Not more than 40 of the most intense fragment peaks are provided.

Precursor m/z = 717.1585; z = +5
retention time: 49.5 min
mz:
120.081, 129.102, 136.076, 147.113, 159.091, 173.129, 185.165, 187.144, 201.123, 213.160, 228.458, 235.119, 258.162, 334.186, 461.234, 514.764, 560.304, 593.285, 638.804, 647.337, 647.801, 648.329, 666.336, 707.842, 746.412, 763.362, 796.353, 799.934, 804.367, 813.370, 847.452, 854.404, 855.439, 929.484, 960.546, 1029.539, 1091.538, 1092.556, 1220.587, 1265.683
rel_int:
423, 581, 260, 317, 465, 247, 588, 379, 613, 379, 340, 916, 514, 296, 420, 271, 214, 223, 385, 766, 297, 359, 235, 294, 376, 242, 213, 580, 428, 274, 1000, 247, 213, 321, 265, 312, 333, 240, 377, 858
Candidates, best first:
1) WVDHKPASNMQTETVMQPHVPHAITVSVANEK [0.90]
Modifications: none
Elemental formula: C156H245N45O48S2
Error: +0.2 ppm
Share of listed intensity explained: 72%
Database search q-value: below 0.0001
Precursor neutral mass: 3580.756 Da
Stretches of unproven order: W1-K5, P6-Q11, T12-E13, M16-Q17, P18-V20, P21-A23, A29-E31
Labelled peaks: y1-H2O 129.102 | y1 147.113 | imm. W 159.091 | int. TV-CO 173.129 | int. TV 201.123 | int. PH 235.119 | a2 258.162 | int. PHV 334.186 | y4 461.234 | y5 560.304 | b11-H2O++ 638.804 | y6 647.337 | b11++ 647.801 | b5-H2O 648.329 | b5 666.336 | y7 746.412 | y15++ 799.934 | b14-H2O++ 804.367 | b14++ 813.370 | y8 847.452 | b15-NH3++ 854.404 | y16-NH3++ 855.439 | y17++ 929.484 | y9 960.546 | y19++ 1029.539 | y12 1265.683

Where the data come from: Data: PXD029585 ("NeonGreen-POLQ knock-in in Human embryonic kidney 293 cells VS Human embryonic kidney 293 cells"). The biological material was derived from Homo sapiens. The sample: strain: HEK-293T; material: nuclear extract; extract: mNeonGreen-Trap immunoprecipitation. The protease here was trypsin. For these measurements the instrument was Orbitrap Exploris 480 and fragmentation was done by HCD.